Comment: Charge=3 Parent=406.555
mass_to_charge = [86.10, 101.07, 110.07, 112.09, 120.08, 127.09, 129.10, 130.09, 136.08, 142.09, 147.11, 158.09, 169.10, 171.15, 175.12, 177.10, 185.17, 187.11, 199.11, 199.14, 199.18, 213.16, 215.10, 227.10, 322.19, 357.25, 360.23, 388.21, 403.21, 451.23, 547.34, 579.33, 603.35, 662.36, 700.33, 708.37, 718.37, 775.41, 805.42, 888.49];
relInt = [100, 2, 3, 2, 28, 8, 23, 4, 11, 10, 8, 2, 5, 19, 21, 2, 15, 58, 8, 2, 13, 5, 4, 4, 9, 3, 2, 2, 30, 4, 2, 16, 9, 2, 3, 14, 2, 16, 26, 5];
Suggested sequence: DVVVPEKEFR [99%]
Modifications: none
Calculated mass: 1216.6452 Da
Cleavages seen: 7 of 9
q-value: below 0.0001
Ion assignments: y1 = 175.12 | y2 = 322.19 | y3 = 451.23 | y4 = 579.33 | y5 = 708.37 | y6 = 805.42 | y6^2 = 403.21 | b2 = 215.10 | y1-NH3 = 158.09 | a2 = 187.11 | int VV-CO = 171.15 | int PE-CO = 199.11 | int VV = 199.14 | int PE = 227.10 | R-NH3 immonium = 112.09 | F immonium = 120.08

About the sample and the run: The material is from Arabidopsis thaliana. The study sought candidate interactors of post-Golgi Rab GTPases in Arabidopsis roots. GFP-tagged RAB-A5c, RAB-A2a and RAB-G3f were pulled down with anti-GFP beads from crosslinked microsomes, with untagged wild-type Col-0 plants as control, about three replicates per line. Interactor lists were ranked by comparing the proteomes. Enzymatic digestion was performed using trypsin. Spectra were acquired on Q Exactive.